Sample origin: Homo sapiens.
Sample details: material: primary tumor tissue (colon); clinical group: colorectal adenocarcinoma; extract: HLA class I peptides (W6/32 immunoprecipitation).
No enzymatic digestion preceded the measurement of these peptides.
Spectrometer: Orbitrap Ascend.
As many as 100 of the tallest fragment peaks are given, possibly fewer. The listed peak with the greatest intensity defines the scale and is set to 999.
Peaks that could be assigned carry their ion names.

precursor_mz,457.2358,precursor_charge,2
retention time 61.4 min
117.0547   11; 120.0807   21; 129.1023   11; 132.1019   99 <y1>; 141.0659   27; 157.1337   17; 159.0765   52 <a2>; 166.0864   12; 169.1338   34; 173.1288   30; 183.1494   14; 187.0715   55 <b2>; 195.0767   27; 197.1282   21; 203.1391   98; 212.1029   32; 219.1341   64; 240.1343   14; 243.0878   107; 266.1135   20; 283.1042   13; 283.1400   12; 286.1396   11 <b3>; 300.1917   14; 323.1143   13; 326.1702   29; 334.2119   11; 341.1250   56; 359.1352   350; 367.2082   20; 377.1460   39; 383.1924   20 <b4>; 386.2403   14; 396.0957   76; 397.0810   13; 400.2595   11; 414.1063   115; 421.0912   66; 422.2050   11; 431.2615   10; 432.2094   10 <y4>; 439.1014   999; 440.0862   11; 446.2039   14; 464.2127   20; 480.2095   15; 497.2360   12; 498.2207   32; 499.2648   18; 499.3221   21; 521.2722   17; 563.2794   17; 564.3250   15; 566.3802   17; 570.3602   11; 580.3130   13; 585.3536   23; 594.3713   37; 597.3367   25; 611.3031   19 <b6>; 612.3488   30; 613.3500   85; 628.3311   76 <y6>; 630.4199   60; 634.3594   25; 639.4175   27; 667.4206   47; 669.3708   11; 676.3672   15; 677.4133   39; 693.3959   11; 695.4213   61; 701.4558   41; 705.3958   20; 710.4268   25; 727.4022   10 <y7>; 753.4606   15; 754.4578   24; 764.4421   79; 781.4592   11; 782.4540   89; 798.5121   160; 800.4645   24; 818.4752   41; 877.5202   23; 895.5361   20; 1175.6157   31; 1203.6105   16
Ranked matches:
1. GEVPVEGNL | highly likely, 90%
PTMs: none
Chemical formula: C39H64N10O15
Calculated mass: 912.4553 Da
Backbone bonds with an ion: 6 of 8
Protein: Supervillin (SVIL, O95425)
Residues: 1888-1896
Stretches of unproven order: G1-E2, G7-N8
Probably mixed in: NPASKVIAL/2 at m/z 456.78, with y2 203.1391, b2 212.1029, b3 283.1400, b6 597.3367, y6 630.4199, y7 701.4558, b8 781.4592, y8 798.5121